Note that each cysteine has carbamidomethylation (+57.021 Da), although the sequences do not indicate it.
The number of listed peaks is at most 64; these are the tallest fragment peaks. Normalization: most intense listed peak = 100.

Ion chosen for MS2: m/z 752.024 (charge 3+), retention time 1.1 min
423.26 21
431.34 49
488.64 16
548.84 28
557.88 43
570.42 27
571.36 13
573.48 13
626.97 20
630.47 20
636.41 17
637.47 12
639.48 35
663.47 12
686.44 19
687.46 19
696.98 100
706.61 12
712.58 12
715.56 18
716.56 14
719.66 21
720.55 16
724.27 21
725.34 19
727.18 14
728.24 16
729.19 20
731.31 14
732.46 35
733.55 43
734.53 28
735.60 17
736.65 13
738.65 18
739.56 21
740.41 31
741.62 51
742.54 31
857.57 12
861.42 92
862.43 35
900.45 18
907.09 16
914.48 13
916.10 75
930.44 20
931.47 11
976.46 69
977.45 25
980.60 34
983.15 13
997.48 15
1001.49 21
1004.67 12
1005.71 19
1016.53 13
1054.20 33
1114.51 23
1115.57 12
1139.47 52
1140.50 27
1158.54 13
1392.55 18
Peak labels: 423.26 (y3), 431.34 (y7++), 548.84 (b9-H2O++), 557.88 (b9++), 570.42 (y9++), 626.97 (y10++), 630.47 (b10-H2O++), 636.41 (y5), 639.48 (b10++), 696.98 (b11++), 727.18 (y12++), 857.57 (b14-H2O++), 861.42 (y7), 862.43 (y7 isotope), 900.45 (b7), 907.09 (b15-H2O++), 916.10 (b15++), 976.46 (y8), 977.45 (y8 isotope), 980.60 (b16++), 1001.49 (b8), 1054.20 (b17++), 1114.51 (b9), 1115.57 (b9 isotope), 1139.47 (y9), 1140.50 (y9 isotope), 1392.55 (b11)
Leading candidate: LYHEEEVTLYDPQNVEFK picked at isotope +1
Estimated probability: 0.90
Bond coverage: 10 of 17
Order not fixed by the main ion series: L1-E6, P12-Q13, N14-V15

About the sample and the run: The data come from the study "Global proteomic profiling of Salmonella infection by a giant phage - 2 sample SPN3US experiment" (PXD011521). Cells pelleted and boiled in SDS buffer; SDS-PAGE with six gel slices per lane; TCEP reduction, iodoacetamide alkylation, trypsin digestion; label-free HPLC-ESI-MS/MS on an LTQ Orbitrap Velos Pro. Proteins were digested with trypsin. Measurements were performed with LTQ Orbitrap Velos as the instrument. MS2 resolution: low (0.5 m/z tolerance).